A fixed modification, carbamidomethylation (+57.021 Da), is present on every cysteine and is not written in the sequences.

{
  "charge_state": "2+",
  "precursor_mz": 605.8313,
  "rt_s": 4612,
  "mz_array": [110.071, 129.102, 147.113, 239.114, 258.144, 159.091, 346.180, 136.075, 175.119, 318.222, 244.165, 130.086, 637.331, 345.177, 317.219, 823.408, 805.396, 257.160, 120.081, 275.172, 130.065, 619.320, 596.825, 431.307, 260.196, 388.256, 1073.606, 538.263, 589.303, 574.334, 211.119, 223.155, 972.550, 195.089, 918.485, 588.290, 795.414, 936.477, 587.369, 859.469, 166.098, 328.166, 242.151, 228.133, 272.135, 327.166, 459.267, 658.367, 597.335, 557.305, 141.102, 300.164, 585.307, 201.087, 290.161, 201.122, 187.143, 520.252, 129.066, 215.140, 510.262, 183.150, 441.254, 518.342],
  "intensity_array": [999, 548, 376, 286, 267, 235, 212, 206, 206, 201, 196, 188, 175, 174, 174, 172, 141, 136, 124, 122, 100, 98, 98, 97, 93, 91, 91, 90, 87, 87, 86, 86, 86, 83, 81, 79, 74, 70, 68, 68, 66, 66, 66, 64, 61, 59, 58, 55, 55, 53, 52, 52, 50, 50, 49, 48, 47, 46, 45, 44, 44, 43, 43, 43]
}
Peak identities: y1 (147.113); y2 (275.172); y3 (388.256); y4 (574.334); y7 (859.469); y8 (972.550); y9 (1073.606); b2 (239.114); b5 (538.263); b6 (637.331); b7 (823.408); y1-H2O (129.102); y1-NH3 (130.086); y2-H2O (257.160); y2-NH3 (258.144); y4-NH3 (557.305); b5-H2O (520.252); b6-H2O (619.320); b7-H2O (805.396); b8-H2O (918.485); a2 (211.119); a7 (795.414); prec-H2O++ (596.825); TL-CO internal (187.143); TL internal (215.140); IQ internal (242.151); imm. H (110.071); imm. W (159.091)
First choice: HTLGEVWIQK
Probability: 0.99
Chemical formula: C56H87N15O15
Calculated monoisotopic mass: 1209.6506 Da
Explained intensity: 60%
Backbone bonds with an ion: 8 of 9
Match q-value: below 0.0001
Protein match: 60S ribosomal export protein NMD3 (Nmd3, Q99L48)

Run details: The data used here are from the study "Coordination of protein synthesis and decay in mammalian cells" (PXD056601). The sample material stems from Mus musculus. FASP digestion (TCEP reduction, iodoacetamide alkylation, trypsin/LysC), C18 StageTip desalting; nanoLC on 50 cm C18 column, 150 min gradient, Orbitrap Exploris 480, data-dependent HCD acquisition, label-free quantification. Proteins were subjected to digestion with trypsin. The measurements used Orbitrap Exploris 480 as the mass spectrometer and HCD for fragmentation.